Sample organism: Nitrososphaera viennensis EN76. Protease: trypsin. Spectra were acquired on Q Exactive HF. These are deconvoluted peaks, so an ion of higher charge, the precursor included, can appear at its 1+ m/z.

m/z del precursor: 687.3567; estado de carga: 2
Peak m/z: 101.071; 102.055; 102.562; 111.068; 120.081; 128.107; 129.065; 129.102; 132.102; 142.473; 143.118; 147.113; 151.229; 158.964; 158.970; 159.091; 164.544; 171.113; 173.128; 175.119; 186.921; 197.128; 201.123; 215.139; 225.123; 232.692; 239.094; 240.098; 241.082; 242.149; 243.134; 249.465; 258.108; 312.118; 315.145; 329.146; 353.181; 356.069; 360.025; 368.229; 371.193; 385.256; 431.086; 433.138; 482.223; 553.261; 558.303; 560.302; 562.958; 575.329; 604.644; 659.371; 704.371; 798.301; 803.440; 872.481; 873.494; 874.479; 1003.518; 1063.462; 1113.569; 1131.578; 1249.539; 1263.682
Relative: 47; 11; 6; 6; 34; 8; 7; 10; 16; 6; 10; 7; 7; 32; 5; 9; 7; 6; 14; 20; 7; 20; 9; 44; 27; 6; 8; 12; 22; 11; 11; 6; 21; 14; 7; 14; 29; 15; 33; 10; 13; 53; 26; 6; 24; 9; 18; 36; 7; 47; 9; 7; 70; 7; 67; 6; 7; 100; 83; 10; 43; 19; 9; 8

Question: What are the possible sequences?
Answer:
1. ELQEAVEW[Trp->Kynurenin]PLR	90%

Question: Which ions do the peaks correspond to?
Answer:
* 874.48 = y7
* 1003.52 = y8
* 704.37 = y5
* 803.44 = y6
* 385.26 = y3
* 575.33 = y4
* 101.07 = immonium Q
* 215.14 = a2
* 1113.57 = y9-H2O
* 353.18 = b3-H2O
* 225.12 = b2-H2O
* 482.22 = b4-H2O
* 258.11 = int. QE
* 175.12 = y1
* 1131.58 = y9
* 558.30 = y4-NH3
* 329.15 = int. QEA
* 371.19 = b3
* 240.10 = int. QE-H2O
* 243.13 = b2
* 102.06 = a1
* 242.15 = int. LQ
* 368.23 = y3-NH3
* 143.12 = int. AV-CO
* 553.26 = b5-H2O
* 159.09 = immonium W
* 171.11 = int. AV

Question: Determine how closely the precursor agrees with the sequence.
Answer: The m/z should be 687.3566 in theory, so the error is +0.1 ppm.

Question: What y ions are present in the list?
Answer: y1, y3, y4, y5, y6, y7, y8 and y9.

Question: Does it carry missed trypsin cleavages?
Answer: Zero.